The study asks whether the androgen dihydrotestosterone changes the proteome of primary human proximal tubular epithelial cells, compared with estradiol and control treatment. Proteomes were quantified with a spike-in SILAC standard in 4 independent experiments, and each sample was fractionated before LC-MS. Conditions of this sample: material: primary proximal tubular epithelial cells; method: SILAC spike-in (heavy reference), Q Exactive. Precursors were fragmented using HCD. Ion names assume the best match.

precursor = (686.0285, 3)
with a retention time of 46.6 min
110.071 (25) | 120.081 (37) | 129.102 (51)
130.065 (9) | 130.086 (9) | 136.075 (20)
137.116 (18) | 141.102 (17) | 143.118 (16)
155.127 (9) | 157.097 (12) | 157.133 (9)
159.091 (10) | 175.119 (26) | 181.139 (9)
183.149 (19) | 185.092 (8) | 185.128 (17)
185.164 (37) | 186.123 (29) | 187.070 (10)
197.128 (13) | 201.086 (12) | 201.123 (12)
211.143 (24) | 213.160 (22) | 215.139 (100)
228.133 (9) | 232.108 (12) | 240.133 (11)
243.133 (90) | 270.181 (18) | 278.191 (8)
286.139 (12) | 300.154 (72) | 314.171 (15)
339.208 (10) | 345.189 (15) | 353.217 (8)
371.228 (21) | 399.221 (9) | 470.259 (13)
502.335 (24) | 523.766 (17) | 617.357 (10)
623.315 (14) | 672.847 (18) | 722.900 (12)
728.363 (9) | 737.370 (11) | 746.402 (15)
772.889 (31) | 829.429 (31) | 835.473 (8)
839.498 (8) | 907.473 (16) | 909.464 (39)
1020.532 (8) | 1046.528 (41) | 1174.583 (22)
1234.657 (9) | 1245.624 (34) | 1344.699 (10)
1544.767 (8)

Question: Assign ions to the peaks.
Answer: 175.119 y(1) +R, 502.335 y(4) +TLI, 617.357 y(5) +D, 746.402 y(6) +Q(+0.98), 909.464 y(7) +Y, 1046.528 y(8) +H, 523.766 y(8)(2+), 1174.583 y(9) +Q, 1245.624 y(10) +A, 623.315 y(10)(2+), 1344.699 y(11) +V, 672.847 y(11)(2+), 737.370 y(12)(2+) +E, 1544.767 y(13) +A, 772.889 y(13)(2+), 829.429 y(14)(2+) +L, 907.473 y(16)(2+) +GV, 243.133 b(2) +LE, 300.154 b(3) +G, 399.221 b(4) +V, 728.363 y(12)-18(2+), 215.139 a(2), 371.228 a(4), 129.102 int. GV-28, 157.097 int. GV, 157.133 int. LA-28, 185.128 int. LA, 185.164 int. VL-28, 187.070 int. EG, 201.086 int. AE, 213.160 int. VL, 270.181 int. GVL, 286.139 int. EGV, 314.171 int. LAE, 110.071 imm H, 136.075 imm Y

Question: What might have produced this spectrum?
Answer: LEGVLAEVAQHYQ(+0.98)DTLIR
Conf.: 99%

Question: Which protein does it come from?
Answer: Ras GTPase-activating-like protein IQGAP1 (IQGAP1, P46940), residues 568 to 585.

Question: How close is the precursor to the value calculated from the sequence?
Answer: A theoretical m/z of 686.0285 puts the error at 0.0 ppm.

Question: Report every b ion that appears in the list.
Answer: b2, b3 and b4.

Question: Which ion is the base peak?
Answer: m/z 215.139 is identified as a(2), representing the first 2 residues (LE), charge 1+, minus CO.